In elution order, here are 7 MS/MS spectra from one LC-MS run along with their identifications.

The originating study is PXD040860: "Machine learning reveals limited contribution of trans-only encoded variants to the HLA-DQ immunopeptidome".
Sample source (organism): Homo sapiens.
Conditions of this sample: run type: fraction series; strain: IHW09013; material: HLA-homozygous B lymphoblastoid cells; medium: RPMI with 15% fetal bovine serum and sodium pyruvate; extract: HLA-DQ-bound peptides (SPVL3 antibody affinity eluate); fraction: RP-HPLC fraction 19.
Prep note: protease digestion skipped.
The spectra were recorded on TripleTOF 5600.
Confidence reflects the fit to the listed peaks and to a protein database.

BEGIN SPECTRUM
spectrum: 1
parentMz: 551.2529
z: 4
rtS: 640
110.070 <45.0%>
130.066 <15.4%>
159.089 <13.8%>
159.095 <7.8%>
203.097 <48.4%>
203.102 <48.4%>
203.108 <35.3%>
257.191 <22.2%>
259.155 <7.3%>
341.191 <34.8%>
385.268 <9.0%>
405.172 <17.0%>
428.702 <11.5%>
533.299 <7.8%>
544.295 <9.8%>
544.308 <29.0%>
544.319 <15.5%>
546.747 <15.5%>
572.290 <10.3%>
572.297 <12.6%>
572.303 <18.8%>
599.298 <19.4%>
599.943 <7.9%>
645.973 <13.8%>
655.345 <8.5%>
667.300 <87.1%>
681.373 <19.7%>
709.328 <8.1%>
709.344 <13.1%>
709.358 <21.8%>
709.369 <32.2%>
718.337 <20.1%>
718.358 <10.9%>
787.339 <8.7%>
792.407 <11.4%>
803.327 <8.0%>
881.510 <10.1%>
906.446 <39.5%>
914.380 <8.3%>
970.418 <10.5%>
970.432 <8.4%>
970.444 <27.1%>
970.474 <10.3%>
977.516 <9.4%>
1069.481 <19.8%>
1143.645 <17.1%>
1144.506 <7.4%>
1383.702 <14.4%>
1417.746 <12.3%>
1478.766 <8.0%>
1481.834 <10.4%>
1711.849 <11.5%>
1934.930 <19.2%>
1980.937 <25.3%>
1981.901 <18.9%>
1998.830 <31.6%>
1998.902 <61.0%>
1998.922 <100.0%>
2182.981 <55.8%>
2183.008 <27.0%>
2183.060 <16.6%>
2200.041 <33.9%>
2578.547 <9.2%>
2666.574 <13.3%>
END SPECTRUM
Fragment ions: y2 203.102, y4 405.172, b5 572.297, b6 709.358, b7^2 428.702, b8 970.432, b9 1069.481, b10^2 599.298, b15^3 599.943, b17^3 667.300, b8-CH4SO 906.446, b17-H2O 1981.901, a5 544.308, p-H2O^4 546.747, imm(H) 110.070, imm(W) 159.089
Possible identities:
1) GRLNMHM(+15.99)NVQNGKWDSDPS (90%)

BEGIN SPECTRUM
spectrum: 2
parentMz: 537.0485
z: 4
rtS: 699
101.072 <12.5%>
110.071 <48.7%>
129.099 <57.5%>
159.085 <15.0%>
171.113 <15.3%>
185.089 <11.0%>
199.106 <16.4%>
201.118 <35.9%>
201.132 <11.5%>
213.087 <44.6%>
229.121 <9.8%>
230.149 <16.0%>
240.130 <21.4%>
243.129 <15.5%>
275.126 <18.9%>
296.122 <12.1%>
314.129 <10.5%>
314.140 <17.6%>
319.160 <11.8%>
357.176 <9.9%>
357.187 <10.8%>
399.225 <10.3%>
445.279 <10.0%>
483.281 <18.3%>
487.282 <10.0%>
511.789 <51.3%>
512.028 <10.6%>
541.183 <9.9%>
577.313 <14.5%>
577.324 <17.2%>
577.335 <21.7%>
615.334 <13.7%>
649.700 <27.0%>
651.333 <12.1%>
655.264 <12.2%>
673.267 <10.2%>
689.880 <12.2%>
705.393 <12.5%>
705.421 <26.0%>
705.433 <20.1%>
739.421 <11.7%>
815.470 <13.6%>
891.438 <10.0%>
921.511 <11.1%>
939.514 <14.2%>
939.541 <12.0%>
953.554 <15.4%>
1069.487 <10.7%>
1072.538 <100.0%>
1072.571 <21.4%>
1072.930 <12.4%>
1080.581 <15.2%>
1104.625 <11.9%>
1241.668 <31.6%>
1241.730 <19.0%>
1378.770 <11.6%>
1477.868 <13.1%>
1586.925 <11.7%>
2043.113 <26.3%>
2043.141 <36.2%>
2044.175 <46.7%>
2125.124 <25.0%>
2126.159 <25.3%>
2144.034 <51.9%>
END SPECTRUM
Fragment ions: y5 577.324, y6 705.421, y10 1104.625, y11 1241.668, y12 1378.770, y12^2 689.880, y13 1477.868, y13^2 739.421, y17^3 649.700, y18 2044.175, y18^4 511.789, b2 199.106, b3 314.140, y2-H2O 243.129, y7-H2O 815.470, b3-H2O 296.122, b6-NH3 651.333, a2 171.113, int. DIQ 357.176, int. KSTK 445.279, int. LVHH 487.282, imm(Q) 101.072, imm(H) 110.071
Possible identities:
1) TPDIQLVHHSAIQKSTKEL (99%)

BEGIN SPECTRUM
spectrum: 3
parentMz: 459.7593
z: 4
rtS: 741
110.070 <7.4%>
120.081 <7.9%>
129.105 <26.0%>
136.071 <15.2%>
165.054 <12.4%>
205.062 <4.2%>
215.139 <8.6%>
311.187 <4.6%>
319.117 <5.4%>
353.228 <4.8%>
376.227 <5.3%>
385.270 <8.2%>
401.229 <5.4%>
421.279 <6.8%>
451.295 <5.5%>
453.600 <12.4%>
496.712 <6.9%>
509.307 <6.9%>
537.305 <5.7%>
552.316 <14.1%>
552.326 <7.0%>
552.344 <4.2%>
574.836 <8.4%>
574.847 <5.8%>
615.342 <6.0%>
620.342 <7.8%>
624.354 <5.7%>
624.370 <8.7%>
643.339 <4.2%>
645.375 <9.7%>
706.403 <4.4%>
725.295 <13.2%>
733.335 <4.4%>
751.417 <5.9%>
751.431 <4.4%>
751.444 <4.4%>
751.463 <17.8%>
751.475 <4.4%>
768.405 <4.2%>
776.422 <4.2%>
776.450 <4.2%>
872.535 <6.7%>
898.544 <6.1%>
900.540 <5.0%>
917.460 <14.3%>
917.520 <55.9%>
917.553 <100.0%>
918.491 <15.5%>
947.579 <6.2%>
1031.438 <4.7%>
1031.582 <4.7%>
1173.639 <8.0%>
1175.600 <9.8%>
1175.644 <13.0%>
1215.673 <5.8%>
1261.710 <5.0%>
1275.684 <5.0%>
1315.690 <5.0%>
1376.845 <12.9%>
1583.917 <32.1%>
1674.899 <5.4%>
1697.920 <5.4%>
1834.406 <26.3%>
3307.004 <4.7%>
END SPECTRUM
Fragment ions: b3 353.228, b4 509.307, b6 751.444, b6^2 376.227, b8 947.579, b14 1583.917, b15^3 552.316, imm(H) 110.070
Possible identities:
1) (-17.03)-QKLRLEPVKVQHSGAY (90%)

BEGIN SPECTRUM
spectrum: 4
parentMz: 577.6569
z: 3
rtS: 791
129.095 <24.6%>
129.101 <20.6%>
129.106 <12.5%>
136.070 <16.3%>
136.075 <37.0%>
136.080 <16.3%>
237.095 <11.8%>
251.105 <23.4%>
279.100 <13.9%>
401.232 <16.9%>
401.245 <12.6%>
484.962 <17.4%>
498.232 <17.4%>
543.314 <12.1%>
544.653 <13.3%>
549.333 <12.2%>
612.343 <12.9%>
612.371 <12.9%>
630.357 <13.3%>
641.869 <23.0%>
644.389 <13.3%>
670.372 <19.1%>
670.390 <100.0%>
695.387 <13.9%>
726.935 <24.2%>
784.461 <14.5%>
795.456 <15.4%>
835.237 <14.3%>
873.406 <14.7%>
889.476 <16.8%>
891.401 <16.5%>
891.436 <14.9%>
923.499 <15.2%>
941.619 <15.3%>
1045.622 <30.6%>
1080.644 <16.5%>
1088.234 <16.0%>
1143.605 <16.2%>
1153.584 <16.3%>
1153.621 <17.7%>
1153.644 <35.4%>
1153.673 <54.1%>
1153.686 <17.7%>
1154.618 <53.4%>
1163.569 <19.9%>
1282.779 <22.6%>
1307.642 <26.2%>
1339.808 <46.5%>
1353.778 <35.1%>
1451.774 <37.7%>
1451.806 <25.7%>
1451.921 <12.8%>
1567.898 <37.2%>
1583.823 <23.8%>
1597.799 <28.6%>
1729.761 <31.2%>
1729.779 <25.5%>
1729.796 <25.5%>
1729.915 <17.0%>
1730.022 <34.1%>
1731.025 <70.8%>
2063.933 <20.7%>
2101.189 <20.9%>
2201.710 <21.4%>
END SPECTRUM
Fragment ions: y10^2 549.333, y11 1154.618, y12 1282.779, y12^2 641.869, y13 1339.808, y13^2 670.390, y14^2 726.935, y14^3 484.962, y15 1567.898, y15^2 784.461, b2 279.100, y10-NH3 1080.644, a2 251.105, imm(Y) 136.075
Possible identities:
1) YDLGKGAAVIRSREPV (90%)

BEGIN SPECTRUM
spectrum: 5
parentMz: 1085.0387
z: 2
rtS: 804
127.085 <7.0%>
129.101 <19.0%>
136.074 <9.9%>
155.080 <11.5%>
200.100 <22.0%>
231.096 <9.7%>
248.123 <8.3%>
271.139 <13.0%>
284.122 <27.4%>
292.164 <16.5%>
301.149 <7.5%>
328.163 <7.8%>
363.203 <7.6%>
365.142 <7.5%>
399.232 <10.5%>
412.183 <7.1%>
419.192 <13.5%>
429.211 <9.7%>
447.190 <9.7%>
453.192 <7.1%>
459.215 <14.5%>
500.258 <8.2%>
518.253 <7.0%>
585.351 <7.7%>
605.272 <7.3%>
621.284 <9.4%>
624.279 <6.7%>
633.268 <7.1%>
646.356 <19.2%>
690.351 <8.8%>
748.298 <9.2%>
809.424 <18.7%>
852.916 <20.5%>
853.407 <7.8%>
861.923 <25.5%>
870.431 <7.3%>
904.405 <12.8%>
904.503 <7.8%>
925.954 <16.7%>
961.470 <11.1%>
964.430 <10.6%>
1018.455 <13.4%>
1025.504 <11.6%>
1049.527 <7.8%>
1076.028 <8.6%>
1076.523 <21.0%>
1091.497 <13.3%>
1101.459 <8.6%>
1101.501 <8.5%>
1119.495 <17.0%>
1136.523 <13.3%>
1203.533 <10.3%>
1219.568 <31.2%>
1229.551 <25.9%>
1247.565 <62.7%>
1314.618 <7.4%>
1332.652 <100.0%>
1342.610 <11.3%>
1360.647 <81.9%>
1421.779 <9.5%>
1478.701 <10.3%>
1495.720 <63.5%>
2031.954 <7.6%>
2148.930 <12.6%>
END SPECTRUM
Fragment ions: y2 248.123, y5 518.253, y6 646.356, y7 809.424, y12 1421.779, b2 155.080, b3 284.122, b4 447.190, b5 633.268, b6 748.298, b7 904.405, b8 1018.455, b9 1119.495, b10 1247.565, b10^2 624.279, b11 1360.647, b14^2 861.923, b15^2 925.954, b16^2 961.470, b17^2 1025.504, y2-NH3 231.096, y3-H2O 301.149, y4-H2O 429.211, y5-H2O 500.258, y8-H2O 904.503, b9-H2O 1101.459, b10-H2O 1229.551, b11-H2O 1342.610, b14-H2O^2 852.916, b14-NH3^2 853.407, b17-H2O 2031.954, a2 127.085, a4 419.192, a5 605.272, a9 1091.497, a10 1219.568, a11 1332.652, p-H2O^2 1076.028, p-NH3^2 1076.523, int. AQA 271.139, int. YK 292.164, int. QAQ 328.163, int. YKA 363.203, int. KAQA 399.232, int. YWDR 621.284, imm(Y) 136.074
Possible identities:
1) GPEYWDRNTQIYKAQAQT (99%)

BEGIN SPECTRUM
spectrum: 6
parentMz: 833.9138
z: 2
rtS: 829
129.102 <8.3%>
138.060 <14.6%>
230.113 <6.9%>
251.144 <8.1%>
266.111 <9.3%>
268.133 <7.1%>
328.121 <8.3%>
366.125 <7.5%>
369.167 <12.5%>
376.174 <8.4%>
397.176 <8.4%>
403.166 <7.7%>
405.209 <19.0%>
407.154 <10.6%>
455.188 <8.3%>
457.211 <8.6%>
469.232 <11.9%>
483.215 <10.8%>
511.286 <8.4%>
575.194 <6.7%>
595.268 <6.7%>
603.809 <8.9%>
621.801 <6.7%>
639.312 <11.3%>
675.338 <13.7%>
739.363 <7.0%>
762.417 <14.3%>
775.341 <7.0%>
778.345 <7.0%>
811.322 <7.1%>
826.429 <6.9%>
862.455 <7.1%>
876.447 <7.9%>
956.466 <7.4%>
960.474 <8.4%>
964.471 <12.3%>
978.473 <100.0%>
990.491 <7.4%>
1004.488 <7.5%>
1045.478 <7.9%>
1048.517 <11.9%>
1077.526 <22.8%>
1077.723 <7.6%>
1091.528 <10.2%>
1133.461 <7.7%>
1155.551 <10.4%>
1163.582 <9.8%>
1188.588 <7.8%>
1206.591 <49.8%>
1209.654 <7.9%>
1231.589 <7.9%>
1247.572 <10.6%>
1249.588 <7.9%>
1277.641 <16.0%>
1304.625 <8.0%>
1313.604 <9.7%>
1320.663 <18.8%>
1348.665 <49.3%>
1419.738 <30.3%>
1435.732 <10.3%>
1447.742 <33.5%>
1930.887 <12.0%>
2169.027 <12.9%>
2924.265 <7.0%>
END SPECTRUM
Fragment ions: y11 1155.551, b5 675.338, b6 762.417, b8 978.473, b9 1077.526, b10 1206.591, b10^2 603.809, b11 1277.641, b11^2 639.312, b12 1348.665, b13 1447.742, b8-H2O 960.474, b10-H2O 1188.588, b10-NH3^2 595.268, a12 1320.663, a13 1419.738
Possible identities:
1) IRQNYSTDVEAAVNS (99%)

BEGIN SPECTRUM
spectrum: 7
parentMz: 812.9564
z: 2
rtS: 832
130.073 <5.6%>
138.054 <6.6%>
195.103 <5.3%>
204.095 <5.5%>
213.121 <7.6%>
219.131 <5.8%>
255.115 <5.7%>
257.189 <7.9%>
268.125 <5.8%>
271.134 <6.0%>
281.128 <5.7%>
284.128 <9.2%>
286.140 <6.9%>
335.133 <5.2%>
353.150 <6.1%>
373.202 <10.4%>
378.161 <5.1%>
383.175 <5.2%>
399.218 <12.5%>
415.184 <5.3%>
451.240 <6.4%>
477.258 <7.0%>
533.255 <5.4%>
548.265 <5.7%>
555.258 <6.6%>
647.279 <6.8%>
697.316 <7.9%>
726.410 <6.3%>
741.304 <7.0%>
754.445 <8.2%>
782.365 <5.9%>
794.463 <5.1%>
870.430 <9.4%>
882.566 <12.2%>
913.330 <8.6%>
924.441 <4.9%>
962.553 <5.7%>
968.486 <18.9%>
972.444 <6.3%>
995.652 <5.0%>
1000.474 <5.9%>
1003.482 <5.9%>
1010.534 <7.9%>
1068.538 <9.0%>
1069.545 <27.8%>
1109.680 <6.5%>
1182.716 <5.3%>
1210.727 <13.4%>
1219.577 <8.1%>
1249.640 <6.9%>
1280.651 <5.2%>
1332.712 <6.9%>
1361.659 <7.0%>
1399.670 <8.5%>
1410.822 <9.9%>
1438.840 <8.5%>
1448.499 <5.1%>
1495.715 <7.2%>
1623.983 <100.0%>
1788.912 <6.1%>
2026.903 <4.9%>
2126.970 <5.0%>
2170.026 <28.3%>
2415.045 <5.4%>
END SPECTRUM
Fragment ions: y7 754.445, y8 882.566, y9 995.652, y10 1109.680, y11 1210.727, b3 286.140, b4 415.184, b13 1438.840, b3-H2O 268.125, a13 1410.822
Possible identities:
1) LDGETNLKIRQGLPA (90%)